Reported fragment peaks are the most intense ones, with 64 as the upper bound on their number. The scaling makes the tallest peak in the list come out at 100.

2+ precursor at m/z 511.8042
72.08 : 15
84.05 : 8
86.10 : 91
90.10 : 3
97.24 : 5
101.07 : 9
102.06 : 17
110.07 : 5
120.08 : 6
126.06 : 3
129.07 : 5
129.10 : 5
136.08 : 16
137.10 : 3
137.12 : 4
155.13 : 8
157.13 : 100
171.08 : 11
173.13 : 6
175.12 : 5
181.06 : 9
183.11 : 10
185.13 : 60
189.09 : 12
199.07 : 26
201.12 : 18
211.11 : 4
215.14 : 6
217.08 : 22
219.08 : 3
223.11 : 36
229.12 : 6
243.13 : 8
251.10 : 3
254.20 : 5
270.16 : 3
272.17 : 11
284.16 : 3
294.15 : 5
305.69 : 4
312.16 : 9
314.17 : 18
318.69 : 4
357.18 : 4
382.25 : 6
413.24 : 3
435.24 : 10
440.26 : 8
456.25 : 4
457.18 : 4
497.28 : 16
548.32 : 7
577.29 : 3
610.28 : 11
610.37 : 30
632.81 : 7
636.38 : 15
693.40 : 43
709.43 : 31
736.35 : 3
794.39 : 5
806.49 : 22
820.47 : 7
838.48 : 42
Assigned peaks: 155.13 (y1 +K(+8)); 254.20 (y2 +V); 382.25 (y3 +Q); 497.28 (y4 +D); 610.37 (y5 +L); 305.69 (y5^2+); 709.43 (y6 +V); 838.48 (y7 +E); 185.13 (b2 +AL); 314.17 (b3 +E); 413.24 (b4 +V); 137.12 (y1-H2O); 820.47 (y7-H2O); 157.13 (a2); 201.12 (int EV-CO); 211.11 (int EV-H2O); 215.14 (int LE-CO); 229.12 (int EV); 243.13 (int LE); 357.18 (int LDQ); 456.25 (int VLDQ); 72.08 (immonium V); 84.05 (immonium E-H2O); 86.10 (immonium L/I); 101.07 (immonium Q); 102.06 (immonium E)
Shortlist:
  ALEVLDQVK(+8) 99%
Modified residues: a heavy SILAC label on K9 | Formula: C39[13C]6H79N9[15N]2O15 | Error: +3.8 ppm | Cleavages seen: 7 of 8 | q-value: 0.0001 | Residues whose order the peaks leave open: A1-L2

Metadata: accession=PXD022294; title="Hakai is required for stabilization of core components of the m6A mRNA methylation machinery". Biological source: Drosophila melanogaster. The sample: strain: S2R+; material: cells; silac mix: Hakai knockdown (heavy) vs lacZ control knockdown (light), forward. Proteins were cut into peptides with trypsin. Measured on Q Exactive Plus (HCD).